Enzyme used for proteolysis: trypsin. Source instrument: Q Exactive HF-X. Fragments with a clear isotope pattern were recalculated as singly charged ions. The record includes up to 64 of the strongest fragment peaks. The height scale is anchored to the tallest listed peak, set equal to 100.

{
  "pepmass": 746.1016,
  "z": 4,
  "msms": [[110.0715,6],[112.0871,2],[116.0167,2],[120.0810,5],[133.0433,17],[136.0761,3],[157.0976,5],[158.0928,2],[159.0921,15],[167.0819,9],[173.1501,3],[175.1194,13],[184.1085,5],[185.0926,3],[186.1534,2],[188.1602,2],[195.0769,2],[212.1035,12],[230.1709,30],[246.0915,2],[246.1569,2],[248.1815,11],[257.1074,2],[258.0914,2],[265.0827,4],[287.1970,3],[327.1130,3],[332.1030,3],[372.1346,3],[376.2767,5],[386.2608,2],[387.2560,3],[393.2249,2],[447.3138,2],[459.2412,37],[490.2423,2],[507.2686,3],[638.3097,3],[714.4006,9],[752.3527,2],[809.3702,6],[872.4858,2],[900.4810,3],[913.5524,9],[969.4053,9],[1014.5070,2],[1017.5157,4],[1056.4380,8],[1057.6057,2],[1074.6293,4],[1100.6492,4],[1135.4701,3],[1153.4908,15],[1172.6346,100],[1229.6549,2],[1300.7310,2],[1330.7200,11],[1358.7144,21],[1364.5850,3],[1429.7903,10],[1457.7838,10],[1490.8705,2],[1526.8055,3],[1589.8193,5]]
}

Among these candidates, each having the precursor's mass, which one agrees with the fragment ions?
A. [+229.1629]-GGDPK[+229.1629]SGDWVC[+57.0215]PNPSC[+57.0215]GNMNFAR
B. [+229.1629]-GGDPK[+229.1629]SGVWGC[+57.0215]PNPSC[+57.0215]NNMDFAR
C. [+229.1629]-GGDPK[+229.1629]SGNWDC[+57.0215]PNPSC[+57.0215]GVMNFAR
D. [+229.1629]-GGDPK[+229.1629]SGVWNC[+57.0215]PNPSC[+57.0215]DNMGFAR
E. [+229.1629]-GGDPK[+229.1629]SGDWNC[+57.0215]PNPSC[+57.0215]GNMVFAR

A. Matched b and y fragment ions: 17 for A, 8 for B, 10 for C, 8 for D and 10 for E.

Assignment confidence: 99%
Peak labels:
112.0871: imm(R-NH3)
120.0810: imm(F)
133.0433: imm(C(cam))
157.0976: internal PS-CO
158.0928: y1-NH3
159.0921: imm(W)
167.0819: internal PS-H2O
175.1194: y1
184.1085: internal PN-CO
185.0926: internal PS
212.1035: internal PN
230.1709: cleaved tag
246.0915: internal NM
246.1569: y2
258.0914: internal C[+57.0215]P
332.1030: internal C[+57.0215]GN
372.1346: internal C[+57.0215]PN
393.2249: y3
459.2412: b3
490.2423: y4-NH3
507.2686: y4
638.3097: y5
714.4006: internal PK[+229.1629]SGD
752.3527: y6
809.3702: y7
900.4810: internal PK[+229.1629]SGDW
913.5524: b5
969.4053: y8
1056.4380: y9
1057.6057: b7
1135.4701: y10-H2O
1153.4908: y10
1172.6346: b8
1330.7200: a9
1358.7144: b9
1364.5850: y12
1429.7903: a10
1457.7838: b10